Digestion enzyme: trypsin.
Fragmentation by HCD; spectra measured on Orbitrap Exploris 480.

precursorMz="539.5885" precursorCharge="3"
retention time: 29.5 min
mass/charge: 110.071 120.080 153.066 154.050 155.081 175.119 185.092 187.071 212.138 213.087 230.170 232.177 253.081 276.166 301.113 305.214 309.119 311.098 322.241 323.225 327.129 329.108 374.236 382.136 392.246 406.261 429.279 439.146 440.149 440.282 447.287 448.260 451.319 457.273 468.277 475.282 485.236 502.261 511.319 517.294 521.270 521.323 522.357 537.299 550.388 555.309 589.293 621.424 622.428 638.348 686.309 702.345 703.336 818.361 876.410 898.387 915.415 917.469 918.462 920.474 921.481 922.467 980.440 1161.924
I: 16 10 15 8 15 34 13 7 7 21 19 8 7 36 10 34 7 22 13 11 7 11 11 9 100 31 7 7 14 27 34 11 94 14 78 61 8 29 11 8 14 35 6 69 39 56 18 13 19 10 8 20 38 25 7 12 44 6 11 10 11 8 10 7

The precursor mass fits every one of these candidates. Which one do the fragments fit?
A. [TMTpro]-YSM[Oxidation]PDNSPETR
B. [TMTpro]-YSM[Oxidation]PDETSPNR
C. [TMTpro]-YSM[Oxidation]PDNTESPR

The answer is [TMTpro]-YSM[Oxidation]PDNSPETR, option A.

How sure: 0.99
Assignments: 175.119 [y1] | 276.166 [y2] | 305.214 [cleaved tag] | 327.129 [internal PDN] | 440.282 [a1] | 468.277 [b1] | 485.236 [y4-17] | 502.261 [y4] | 537.299 [b2-18] | 555.309 [b2] | 589.293 [y5] | 638.348 [b3-64] | 686.309 [y6-17] | 702.345 [b3] | 703.336 [y6] | 818.361 [y7] | 898.387 [y8-17] | 915.415 [y8]